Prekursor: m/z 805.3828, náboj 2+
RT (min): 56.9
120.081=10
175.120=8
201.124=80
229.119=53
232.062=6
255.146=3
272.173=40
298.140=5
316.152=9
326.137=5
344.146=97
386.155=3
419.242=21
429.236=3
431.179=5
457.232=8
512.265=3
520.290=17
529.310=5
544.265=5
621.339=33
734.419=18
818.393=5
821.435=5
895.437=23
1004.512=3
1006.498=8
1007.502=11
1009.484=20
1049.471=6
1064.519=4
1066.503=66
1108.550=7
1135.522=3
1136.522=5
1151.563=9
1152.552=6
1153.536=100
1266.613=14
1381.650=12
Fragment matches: 175.12 is y1, 272.17 is y2, 419.24 is y3, 520.29 is y4, 621.34 is y5, 734.42 is y6, 1009.48 is y8, 1066.50 is y9, 1153.54 is y10, 1266.61 is y11, 1381.65 is y12, 229.12 is b2, 344.15 is b3, 457.23 is b4, 544.27 is b5, 255.15 is y2-17, 1049.47 is y9-17, 1135.52 is y10-18, 326.14 is b3-18, 201.12 is a2, 316.15 is a3, 429.24 is a4, 120.08 is imm. F
Likeliest peptide: DLDLSGN[Deamidated]C[Carbamidomethyl]LTTFPR, probability 0.99
Molecular formula: C68H108N18O25S; Monoisotopic mass: 1608.7454 Da; Precursor mass error: +3.5 ppm; Explained intensity: 85%; Source protein: Transforming growth factor beta activator LRRC33 (NRROS, Q86YC3); Residues: 540-553; Organism: Homo sapiens; Neutral mass: 1608.751 Da; Residues the ladder does not order: D1-L2, N7-C8

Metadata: The sample is from Homo sapiens. The peptides result from digestion with trypsin. Fragmentation = HCD.